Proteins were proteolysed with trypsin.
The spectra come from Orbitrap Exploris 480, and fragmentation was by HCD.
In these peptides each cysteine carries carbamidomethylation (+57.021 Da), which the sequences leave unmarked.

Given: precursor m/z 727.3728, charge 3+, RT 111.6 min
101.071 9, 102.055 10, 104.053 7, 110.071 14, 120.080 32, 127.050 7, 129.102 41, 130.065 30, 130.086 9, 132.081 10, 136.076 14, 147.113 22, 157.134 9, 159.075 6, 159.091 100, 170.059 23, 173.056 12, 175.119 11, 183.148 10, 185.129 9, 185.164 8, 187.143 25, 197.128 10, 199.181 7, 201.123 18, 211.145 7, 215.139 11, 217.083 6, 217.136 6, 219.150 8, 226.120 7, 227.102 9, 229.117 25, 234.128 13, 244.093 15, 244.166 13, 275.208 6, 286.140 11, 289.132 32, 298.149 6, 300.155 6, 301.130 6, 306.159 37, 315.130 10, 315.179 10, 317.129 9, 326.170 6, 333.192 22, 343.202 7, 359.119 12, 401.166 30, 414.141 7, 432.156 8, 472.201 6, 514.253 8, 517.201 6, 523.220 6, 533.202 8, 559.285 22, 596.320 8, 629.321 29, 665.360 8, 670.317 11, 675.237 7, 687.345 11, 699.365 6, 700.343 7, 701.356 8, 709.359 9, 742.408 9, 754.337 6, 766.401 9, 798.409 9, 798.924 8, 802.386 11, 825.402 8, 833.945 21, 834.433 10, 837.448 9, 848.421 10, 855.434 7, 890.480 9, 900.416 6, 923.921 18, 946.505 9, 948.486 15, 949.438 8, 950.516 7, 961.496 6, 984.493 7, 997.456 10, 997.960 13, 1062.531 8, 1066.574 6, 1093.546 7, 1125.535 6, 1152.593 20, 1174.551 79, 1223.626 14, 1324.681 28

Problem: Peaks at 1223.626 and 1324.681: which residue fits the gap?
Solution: Spacing 101.055 -> threonine (T), residue mass 101.048.

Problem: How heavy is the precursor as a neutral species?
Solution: Applying (m/z − 1.00728) × 3 yields 2179.097 Da.

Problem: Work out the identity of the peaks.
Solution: 147.113 = y1 +K; 275.208 = y2 +K; 665.360 = y5 +FQD; 766.401 = y6 +T; 837.448 = y7 +A; 950.516 = y8 +L; 1152.593 = y10 +SD; 1223.626 = y11 +A; 1324.681 = y12 +T; 798.409 = y15 2+ +SAL; 833.945 = y16 2+ +A; 890.480 = y17 2+ +I; 173.056 = b2 +GD; 286.140 = b3 +I; 401.166 = b4 +D; 514.253 = b5 +I; 129.102 = y1-H2O; 130.086 = y1-NH3; 101.071 = immonium Q; 120.080 = immonium F

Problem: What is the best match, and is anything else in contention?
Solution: GDIDIASALTASDLATFQDKK (prob. 99%)
Probably co-isolated: WFDENWKPQFDQPEWK, charge 3, m/z 727.33; its peaks: 333.192 = y2; 559.285 = y4; 687.345 = y5; 949.438 = y7; 1174.551 = y9